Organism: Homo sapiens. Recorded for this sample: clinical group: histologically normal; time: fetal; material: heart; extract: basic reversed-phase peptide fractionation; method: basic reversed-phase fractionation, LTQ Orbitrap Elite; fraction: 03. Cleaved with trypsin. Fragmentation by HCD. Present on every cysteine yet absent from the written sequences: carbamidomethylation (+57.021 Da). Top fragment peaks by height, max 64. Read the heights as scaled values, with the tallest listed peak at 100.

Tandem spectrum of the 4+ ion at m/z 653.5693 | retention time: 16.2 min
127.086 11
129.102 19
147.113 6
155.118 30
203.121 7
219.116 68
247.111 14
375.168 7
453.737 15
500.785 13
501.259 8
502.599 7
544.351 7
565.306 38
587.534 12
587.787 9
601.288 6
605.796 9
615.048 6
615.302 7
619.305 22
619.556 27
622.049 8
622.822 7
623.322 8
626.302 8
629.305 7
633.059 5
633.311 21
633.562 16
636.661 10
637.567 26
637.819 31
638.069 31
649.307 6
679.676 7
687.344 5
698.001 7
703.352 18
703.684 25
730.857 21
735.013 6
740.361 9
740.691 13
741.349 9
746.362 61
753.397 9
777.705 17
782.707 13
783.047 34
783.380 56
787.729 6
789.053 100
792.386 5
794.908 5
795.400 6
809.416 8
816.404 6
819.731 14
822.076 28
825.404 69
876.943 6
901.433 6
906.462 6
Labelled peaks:
147.113,y1+
544.351,y5+
500.785,y9++
565.306,y10++
622.822,y11++
687.344,y12++
730.857,y13++
794.908,y14++
636.661,y16+++
679.676,y17+++
703.352,y18+++
746.362,y19+++
789.053,y20+++
822.076,y21+++
247.111,b2+
375.168,b3+
129.102,y1-H2O+
219.116,a2+
637.567,prec-CH4SO++++
649.307,prec-NH3++++
623.322,y11++ 13C
637.819,prec-CH4SO++++ 13C
638.069,prec-CH4SO++++ 13C2
703.684,y18+++ 13C
ID: M(+15.99)VQEAERYKSEDEANRDRVAAK, secure
Mods: oxidation on M1
Chemical formula: C106H175N35O40S
Precursor mass error: +0.9 ppm
Cleavages seen: 14 of 21
Source protein: Heat shock-related 70 kDa protein 2 (HSPA2, P54652)
Protein positions: 521-542